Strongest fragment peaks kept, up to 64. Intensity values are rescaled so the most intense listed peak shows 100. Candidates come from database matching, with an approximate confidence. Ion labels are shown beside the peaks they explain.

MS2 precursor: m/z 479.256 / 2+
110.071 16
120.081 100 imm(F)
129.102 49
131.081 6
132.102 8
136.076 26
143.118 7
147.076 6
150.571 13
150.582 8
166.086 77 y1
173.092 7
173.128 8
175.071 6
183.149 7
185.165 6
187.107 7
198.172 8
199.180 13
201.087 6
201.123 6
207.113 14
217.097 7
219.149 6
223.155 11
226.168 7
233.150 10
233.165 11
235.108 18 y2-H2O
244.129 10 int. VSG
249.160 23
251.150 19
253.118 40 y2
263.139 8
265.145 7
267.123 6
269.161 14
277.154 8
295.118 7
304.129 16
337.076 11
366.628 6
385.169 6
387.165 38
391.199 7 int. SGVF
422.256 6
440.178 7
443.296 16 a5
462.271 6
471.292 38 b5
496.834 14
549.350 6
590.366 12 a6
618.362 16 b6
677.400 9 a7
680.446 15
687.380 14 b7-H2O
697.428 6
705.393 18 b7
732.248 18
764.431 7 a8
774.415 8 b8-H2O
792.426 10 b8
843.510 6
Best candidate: KVSGVFSSF
Estimated probability: 0.99
Runners-up: none
PTMs: none
Theoretical neutral mass: 956.4967 Da
Share of listed intensity explained: 43%
Cleavages seen: 4 of 8
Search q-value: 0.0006
Protein: Ras and Rab interactor 2 (RIN2, Q8WYP3)
Organism: Homo sapiens
Observed mass: 956.497 Da
Order taken from the database: K1-V5

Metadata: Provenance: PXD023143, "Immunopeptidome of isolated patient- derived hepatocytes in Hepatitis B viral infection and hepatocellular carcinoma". The material is from Homo sapiens. Sample details: extract: HLA-I bound peptides (immunoprecipitation). These are peptides measured without any protease digest. These are HCD spectra acquired on Orbitrap Fusion Lumos.